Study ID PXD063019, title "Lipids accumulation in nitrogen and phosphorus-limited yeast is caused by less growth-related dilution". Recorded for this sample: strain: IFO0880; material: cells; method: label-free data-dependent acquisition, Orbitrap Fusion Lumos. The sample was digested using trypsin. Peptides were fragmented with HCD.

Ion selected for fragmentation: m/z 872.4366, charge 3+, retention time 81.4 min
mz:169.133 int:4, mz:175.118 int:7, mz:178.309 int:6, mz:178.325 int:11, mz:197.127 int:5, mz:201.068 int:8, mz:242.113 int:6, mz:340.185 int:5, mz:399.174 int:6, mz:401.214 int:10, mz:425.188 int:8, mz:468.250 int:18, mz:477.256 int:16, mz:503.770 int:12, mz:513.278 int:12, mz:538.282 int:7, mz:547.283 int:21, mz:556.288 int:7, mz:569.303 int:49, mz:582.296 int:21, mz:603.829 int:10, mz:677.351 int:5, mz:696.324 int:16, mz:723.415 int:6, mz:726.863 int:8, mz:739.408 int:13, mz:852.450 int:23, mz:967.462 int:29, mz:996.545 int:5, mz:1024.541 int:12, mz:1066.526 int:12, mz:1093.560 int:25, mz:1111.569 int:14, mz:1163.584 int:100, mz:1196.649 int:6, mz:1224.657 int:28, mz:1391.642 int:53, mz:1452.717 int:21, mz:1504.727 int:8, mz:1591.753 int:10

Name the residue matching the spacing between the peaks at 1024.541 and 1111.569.
That is a gap of 87.028, so it matches serine (S) (residue mass 87.032).

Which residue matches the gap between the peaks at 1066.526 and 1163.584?
A gap of 97.058 fits proline (P), residue mass 97.053.

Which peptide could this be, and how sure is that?
SRPTAPLETASLC(+125.05)PVC(+125.05)GLPAPER
Chance of being right: 99%

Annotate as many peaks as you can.
y1 +R 175.118, y3 +PE 401.214, y5 +PA 569.303, y7 +GL 739.408, y8 +C(+125.05) 967.462, y9 +V 1066.526, y10 +P 1163.584, y10++ 582.296, y11 +C(+125.05) 1391.642, y11++ 696.324, y12 +L 1504.727, y13 +S 1591.753, b5 513.278, b7 +PL 723.415, b8 +E 852.450, b9++ +T 477.256, b10 +A 1024.541, b11 +S 1111.569, b11++ 556.288, b12 +L 1224.657, b13 +C(+125.05) 1452.717, b13++ 726.863, b9-H2O++ 468.250, b10-H2O++ 503.770, b11-H2O 1093.560, b11-H2O++ 547.283, b12-H2O++ 603.829, a10 996.545, internal PV-CO 169.133, internal PV 197.127, internal PLE 340.185

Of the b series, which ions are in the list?
b5, b7, b8, b9, b10, b11, b12 and b13.

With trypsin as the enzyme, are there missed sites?
Missed cleavages: none.

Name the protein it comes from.
FGENESH: predicted gene_14.8 protein (FGENESH: predicted gene_14.8, A0A0K3CPG8, Rhodotorula toruloides), residues 392 to 414; the same sequence is also encoded elsewhere (other genes: 1).